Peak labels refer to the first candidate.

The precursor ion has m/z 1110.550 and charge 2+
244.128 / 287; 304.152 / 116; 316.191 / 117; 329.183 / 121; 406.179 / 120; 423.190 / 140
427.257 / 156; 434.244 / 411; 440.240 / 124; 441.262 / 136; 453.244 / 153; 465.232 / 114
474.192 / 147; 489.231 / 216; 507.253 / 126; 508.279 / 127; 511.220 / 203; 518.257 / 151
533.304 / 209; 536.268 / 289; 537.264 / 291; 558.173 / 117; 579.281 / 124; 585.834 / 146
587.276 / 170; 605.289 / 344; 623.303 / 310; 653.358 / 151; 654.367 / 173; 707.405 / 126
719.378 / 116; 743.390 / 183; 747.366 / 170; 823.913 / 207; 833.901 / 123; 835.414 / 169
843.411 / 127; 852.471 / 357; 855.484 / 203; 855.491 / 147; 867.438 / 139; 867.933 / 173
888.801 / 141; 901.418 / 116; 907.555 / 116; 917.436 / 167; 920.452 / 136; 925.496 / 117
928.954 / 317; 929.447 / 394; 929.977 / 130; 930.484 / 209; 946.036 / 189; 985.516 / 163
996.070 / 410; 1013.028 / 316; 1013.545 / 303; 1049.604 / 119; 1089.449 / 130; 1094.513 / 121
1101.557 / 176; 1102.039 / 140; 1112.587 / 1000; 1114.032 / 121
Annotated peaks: 434.244 [y4], 465.232 [b4], 518.257 [b5-H2O], 533.304 [y5], 536.268 [b5], 605.289 [b6-H2O], 623.303 [b6], 833.901 [y15-H2O²⁺], 920.452 [y17-NH3²⁺], 928.954 [y17²⁺], 930.484 [y8], 985.516 [y18²⁺], 1101.557 [p-H2O²⁺], 1102.039 [p-NH3²⁺]
Proposed peptide: YSITASPDNVLEFSYVGMVK - 90%
Mods: none
Molecular formula: C101H154N22O32S
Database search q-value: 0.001
Stretches of unproven order: Y1-S2, P7-E12, F13-Y15, G17-K20

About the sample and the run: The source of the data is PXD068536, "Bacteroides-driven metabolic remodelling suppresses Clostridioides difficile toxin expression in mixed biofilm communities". Species: Phocaeicola dorei CL02T00C15. The proteins had been digested by trypsin. Acquisition was done on timsTOF Pro.